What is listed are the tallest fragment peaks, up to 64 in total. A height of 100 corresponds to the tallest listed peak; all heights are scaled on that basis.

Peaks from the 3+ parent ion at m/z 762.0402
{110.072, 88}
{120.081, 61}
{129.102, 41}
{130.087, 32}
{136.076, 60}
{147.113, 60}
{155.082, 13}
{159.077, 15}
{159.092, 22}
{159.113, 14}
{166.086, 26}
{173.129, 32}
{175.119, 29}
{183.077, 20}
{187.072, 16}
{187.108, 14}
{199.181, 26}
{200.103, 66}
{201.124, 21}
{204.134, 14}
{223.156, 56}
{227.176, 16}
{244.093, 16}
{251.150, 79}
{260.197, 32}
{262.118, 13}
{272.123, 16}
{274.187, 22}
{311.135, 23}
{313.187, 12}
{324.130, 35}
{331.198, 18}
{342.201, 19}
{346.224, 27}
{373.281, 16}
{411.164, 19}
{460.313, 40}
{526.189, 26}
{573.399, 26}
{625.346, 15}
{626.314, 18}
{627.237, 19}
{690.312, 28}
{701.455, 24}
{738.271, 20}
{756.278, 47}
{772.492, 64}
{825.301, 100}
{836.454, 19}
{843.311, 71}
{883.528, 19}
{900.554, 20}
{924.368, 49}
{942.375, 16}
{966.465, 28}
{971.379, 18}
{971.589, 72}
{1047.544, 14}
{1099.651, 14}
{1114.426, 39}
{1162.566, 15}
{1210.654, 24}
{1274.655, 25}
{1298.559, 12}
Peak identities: immonium H 110.072; y(1)-H2O 129.102; y(1)-NH3 130.087; y(1) 147.113; a(2) 159.077; SV-CO internal 159.113; LS-CO internal 173.129; b(2) 187.072; SV internal 187.108; LL-CO internal 199.181; AQ internal 200.103; LS internal 201.124; LL internal 227.176; GDA internal 244.093; y(2) 260.197; VGD internal 272.123; AQL internal 313.187; b(3) 324.130; y(3) 373.281; b(4) 411.164; y(4) 460.313; b(5) 526.189; y(5) 573.399; b(6) 627.237; y(6) 701.455; b(7)-H2O 738.271; b(7) 756.278; y(7) 772.492; b(8)-H2O 825.301; b(8) 843.311; y(8)-NH3 883.528; y(8) 900.554; b(9)-H2O 924.368; b(9) 942.375; y(9) 971.589; y(10) 1099.651; b(11) 1114.426
Putative IDs:
1. DAHSDTESVGDAQAQAQLSLLK (near certain)
Modifications: none
Calculated monoisotopic mass: 2283.0979 Da
Error: +0.4 ppm
Matched intensity: 64%
Backbone bonds with an ion: 19 of 21
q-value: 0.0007
Stretches of unproven order: D1-A2, G10-D11

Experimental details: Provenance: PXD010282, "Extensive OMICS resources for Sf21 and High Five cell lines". The study's record names Spodoptera frugiperda and Trichoplusia ni. Sample conditions: strain: Sf21; material: cells; extract: tryptic peptides, high pH reversed-phase prefractionated; method: MaxQuant Andromeda peak list, HCD FTMS. Digestion was done with trypsin. Peaks come from MaxQuant's processed lists, in which most multiply charged fragments are given as 1+.